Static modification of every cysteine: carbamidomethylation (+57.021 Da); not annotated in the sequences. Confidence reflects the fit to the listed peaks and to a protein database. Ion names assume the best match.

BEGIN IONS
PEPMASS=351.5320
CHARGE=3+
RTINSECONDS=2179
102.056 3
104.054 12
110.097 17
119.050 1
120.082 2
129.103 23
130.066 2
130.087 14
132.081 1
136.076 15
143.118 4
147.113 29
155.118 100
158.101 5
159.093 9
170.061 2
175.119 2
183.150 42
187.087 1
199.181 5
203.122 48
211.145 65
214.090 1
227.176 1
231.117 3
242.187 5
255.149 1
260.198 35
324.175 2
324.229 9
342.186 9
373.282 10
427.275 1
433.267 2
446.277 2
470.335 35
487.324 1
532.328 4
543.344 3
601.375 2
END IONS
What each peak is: 147.113 y1; 260.198 y2; 446.277 y3; 129.103 y1-H2O; 130.087 y1-NH3; 242.187 y2-H2O; 102.056 imm E; 136.076 imm Y; 159.093 imm W
First choice: KSVEYWLK
Chance of being right: 0.90
Modified residues: none
Theoretical neutral mass: 1051.5702 Da
Bonds covered: 3 of 7
Protein: L-ascorbate 6-phosphate lactonase (ulaG, A0A0B7GSZ2)

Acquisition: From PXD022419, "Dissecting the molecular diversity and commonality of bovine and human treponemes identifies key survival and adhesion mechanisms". Sample conditions: material: cell pellet. Protease used: trypsin. MS instrument: Q Exactive.